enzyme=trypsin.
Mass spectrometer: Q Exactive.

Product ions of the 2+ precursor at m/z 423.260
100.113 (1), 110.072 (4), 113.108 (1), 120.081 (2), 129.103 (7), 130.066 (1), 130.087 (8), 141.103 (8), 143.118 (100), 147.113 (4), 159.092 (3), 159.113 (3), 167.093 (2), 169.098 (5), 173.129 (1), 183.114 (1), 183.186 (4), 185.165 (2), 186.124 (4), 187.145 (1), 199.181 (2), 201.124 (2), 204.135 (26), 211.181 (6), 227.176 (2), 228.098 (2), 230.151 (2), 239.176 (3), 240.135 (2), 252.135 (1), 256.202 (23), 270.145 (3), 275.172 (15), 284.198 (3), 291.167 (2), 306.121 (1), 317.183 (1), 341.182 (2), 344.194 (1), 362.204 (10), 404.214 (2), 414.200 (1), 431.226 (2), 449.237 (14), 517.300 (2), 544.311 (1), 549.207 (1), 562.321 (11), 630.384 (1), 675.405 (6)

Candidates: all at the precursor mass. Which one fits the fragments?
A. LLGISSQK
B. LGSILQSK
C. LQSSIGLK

It is A, LLGISSQK. For the b and y ions, the match counts are 7 for A, 3 for B and 1 for C.

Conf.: confident
Fragment assignments:
- 129.10: y1-H2O
- 130.09: y1-NH3
- 147.11: y1
- 199.18: a2
- 227.18: b2
- 256.20: a3
- 275.17: y2
- 284.20: b3
- 344.19: y3-H2O
- 362.20: y3
- 431.23: y4-H2O
- 449.24: y4
- 544.31: y5-H2O
- 562.32: y5